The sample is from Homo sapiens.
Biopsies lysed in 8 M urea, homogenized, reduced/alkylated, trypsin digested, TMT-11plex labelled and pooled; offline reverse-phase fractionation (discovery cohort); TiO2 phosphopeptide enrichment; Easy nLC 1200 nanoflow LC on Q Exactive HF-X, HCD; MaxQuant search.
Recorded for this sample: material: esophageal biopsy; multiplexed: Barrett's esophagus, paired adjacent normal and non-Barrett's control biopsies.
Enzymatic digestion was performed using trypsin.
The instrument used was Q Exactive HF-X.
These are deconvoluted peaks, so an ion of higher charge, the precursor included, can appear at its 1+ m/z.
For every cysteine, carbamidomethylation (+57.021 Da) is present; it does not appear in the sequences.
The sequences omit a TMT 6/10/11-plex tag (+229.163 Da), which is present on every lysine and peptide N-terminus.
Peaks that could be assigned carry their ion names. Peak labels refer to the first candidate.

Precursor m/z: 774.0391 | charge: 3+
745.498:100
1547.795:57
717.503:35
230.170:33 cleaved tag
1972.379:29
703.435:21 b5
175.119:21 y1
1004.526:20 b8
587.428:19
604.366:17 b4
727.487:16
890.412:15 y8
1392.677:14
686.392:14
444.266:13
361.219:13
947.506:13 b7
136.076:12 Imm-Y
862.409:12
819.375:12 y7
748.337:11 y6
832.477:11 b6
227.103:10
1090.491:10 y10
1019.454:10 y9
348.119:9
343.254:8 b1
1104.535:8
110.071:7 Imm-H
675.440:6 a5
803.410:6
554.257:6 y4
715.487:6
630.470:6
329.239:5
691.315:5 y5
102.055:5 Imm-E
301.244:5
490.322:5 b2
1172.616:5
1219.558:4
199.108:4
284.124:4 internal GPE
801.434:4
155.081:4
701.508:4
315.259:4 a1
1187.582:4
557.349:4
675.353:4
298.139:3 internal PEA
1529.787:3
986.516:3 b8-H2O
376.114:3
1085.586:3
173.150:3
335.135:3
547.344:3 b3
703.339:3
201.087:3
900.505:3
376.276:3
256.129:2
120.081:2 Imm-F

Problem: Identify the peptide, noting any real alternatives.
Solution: IFGGVEDGPEAEAAGHTYDR (0.99)

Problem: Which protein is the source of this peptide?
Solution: GTP-binding protein RAD (RRAD, P55042), residues 110 to 129.